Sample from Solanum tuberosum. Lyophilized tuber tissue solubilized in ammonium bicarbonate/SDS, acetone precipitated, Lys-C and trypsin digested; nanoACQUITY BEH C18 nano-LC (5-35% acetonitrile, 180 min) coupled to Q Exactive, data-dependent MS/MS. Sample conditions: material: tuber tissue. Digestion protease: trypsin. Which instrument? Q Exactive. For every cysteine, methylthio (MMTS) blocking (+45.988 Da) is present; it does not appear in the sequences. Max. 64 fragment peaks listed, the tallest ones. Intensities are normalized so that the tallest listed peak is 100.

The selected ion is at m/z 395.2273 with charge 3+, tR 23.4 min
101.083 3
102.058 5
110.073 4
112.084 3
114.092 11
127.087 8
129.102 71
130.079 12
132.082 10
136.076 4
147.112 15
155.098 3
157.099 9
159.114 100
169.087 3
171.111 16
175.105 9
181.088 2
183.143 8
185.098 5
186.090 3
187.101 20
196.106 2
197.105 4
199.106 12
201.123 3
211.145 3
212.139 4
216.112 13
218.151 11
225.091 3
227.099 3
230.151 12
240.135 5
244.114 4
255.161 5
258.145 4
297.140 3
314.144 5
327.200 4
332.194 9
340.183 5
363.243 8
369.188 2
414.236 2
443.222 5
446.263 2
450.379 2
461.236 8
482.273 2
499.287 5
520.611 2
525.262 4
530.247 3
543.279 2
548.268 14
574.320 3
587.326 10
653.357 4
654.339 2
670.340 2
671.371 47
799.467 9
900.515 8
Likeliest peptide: SVPTKPIEGQK (confidence 99%)
Monoisotopic mass: 1182.6608 Da
Precursor mass error: -0.6 ppm
Explained intensity: 50%
Backbone bonds with an ion: 8 of 10
Order not fixed by the main ion series: S1-V2, G9-Q10
Fragment ions: 147.112 is y1, 332.194 is y3, 461.236 is y4, 574.320 is y5, 671.371 is y6, 799.467 is y7, 900.515 is y8, 499.287 is y9^2+, 129.102 is y1-18, 258.145 is y2-17, 443.222 is y4-18, 653.357 is y6-18, 654.339 is y6-17, 159.114 is a2, 327.200 is PTK internal